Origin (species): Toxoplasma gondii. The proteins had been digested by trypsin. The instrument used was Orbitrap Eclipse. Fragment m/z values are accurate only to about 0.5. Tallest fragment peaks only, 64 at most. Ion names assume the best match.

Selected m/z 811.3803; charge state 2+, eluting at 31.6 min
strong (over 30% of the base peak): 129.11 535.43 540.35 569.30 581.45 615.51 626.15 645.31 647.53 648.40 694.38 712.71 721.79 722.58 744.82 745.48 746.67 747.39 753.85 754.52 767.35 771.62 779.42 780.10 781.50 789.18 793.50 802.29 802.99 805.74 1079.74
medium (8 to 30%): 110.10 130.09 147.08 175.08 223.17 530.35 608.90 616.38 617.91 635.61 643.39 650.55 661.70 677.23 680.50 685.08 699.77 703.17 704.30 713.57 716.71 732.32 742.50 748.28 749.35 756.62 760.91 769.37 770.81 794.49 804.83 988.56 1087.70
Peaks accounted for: [(147.08, "y1"), (535.43, "y5"), (781.50, "y7"), (647.53, "y11^2"), (581.45, "b5"), (694.38, "b6"), (988.56, "b8"), (1087.70, "b9"), (608.90, "b10^2"), (129.11, "y1-H2O"), (677.23, "b6-NH3"), (703.17, "b12^2 or y12-H2O^2"), (802.29, "precursor-H2O^2"), (110.10, "immonium H")]
Peptide: AQEHDIM[+15.9949]FVETSAK (99%)
Elemental formula: C69H108N18O25S
Theoretical neutral mass: 1620.7454 Da
Precursor mass error: +0.4 ppm
Backbone bonds with an ion: 8 of 13
Taxon: Toxoplasma gondii
Order not shown by the fragments: A1-E3, H4-D5, T11-A13